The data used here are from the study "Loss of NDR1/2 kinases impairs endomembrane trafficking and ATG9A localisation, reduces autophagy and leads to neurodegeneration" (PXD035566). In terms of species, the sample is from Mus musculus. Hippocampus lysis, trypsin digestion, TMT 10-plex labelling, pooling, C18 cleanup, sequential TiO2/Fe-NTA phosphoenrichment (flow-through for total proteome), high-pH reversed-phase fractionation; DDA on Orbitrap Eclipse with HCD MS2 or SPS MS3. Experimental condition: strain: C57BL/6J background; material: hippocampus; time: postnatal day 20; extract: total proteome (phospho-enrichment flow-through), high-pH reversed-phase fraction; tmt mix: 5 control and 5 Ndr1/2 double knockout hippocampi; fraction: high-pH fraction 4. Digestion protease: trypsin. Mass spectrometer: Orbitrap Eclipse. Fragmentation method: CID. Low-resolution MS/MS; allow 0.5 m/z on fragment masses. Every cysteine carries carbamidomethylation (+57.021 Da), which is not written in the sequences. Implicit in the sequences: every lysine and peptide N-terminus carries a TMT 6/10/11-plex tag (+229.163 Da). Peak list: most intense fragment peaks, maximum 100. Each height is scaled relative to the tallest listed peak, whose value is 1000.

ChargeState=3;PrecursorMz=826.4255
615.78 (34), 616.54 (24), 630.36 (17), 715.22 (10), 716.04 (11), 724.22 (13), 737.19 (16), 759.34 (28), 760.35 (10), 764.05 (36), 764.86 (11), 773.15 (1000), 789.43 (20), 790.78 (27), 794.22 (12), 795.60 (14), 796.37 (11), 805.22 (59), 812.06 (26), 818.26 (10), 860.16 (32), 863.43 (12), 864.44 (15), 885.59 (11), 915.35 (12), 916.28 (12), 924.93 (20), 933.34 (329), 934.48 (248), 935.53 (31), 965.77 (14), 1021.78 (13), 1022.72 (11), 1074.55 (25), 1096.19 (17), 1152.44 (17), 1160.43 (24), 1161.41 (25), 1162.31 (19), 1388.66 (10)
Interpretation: TLGEEVTRDQADPQCLFLR
Probability correct: 0.99
Precursor mass error: -1.5 ppm
Share of listed intensity explained: 74%
Backbone bonds with an ion: 3 of 18
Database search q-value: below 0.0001
Protein match: Spectrin beta chain (Sptbn2, Q68FG2)
Stretches of unproven order: T1-E4, V6-D12, P13-R19
Fragment annotation:
m/z 773.15: b12++
m/z 933.34: y7
m/z 934.48: y7 iso1
m/z 764.05: b12-H2O++
m/z 860.16: y14++
m/z 759.34: b5
m/z 924.93: y15++
m/z 760.35: b5 iso1